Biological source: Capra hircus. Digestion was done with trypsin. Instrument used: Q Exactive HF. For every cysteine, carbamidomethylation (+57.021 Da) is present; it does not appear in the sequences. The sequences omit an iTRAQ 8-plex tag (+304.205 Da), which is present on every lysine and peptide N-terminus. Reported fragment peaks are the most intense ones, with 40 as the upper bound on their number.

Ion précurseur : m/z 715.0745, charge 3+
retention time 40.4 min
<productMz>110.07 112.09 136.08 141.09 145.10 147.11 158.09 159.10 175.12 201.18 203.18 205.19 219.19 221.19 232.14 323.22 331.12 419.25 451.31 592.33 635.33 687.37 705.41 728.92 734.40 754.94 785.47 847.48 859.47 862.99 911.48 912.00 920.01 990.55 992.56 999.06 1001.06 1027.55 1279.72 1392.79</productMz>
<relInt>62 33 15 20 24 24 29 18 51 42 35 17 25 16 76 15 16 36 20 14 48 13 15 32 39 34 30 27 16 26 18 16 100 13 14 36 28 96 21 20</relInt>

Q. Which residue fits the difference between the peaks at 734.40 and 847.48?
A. The spacing of 113.08 matches leucine or isoleucine (L/I), whose residue mass is 113.08.

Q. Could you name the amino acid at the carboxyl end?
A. Arginine, R.

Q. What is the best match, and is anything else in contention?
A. NSEVIIRPAATLVNEGR, probability 0.99

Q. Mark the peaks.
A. [(175.12, "y1"), (232.14, "y2"), (687.37, "y6"), (859.47, "y8"), (1027.55, "y10"), (592.33, "y11++"), (705.41, "y13++"), (754.94, "y14++"), (862.99, "y16++"), (419.25, "b1"), (635.33, "b3"), (734.40, "b4"), (847.48, "b5"), (728.92, "b11++"), (785.47, "b12++"), (158.09, "y1-NH3"), (1279.72, "y12-NH3"), (1392.79, "y13-NH3"), (112.09, "immonium R-NH3")]

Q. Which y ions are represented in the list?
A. y1, y2, y6, y8, y10, y11, y13, y14 and y16.

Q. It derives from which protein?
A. Poly [ADP-ribose] polymerase (PARP14, A0A8C2NNB2), residues 357 to 373.